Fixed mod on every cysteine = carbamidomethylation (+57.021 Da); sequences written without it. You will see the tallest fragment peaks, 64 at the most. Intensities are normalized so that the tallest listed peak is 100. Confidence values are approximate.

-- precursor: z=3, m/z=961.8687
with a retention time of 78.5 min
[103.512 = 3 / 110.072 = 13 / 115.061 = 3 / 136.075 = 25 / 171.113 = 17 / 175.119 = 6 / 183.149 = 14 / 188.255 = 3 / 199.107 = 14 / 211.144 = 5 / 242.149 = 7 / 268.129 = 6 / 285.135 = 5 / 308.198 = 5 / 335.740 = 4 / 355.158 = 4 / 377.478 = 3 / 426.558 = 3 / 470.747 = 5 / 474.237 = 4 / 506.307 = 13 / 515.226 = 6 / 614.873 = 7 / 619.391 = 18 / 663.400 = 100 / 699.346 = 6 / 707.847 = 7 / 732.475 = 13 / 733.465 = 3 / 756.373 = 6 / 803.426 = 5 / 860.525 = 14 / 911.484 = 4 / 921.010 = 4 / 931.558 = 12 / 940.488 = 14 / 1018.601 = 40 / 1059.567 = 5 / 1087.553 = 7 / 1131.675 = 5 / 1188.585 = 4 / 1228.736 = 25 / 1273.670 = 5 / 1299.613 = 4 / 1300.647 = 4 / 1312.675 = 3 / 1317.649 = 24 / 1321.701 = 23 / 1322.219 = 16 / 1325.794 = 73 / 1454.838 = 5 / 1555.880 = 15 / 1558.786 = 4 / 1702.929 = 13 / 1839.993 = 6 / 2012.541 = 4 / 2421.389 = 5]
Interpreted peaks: 175.119 (y1 +R) | 506.307 (y4 +AFL) | 619.391 (y5 +L) | 732.475 (y6 +L) | 860.525 (y7 +Q) | 931.558 (y8 +A) | 1018.601 (y9 +S) | 1131.675 (y10 +I) | 1228.736 (y11 +P) | 614.873 (y11++) | 1325.794 (y12 +P) | 663.400 (y12++) | 1454.838 (y13 +E) | 1555.880 (y14 +T) | 1702.929 (y15 +F) | 1839.993 (y16 +H) | 1321.701 (y24++) | 242.149 (b3 +AGI) | 1558.786 (b15) | 171.113 (internal-GI) | 183.149 (internal-IP-CO) | 199.107 (internal-PT) | 211.144 (internal-IP) | 285.135 (internal-HF) | 308.198 (internal-PPI) | 515.226 (internal-HFTE) | 110.072 (imm(H))
Best match: AGIPTSSVFALHFTEPPISAQLLAFLR
Estimated probability: 0.99
Chemical formula: C136H211N33O36 | Mass error: +5.1 ppm | Share of listed intensity explained: 71% | Bond coverage: 15 of 26 | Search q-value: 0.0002 | From protein: Actin-histidine N-methyltransferase (SETD3, Q86TU7) | Protein positions: 360-386 | Protein's organism: Homo sapiens | Neutral mass: 2882.584 Da

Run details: Sample from Homo sapiens. Digestion protease: trypsin. MS/MS acquired on Q Exactive HF.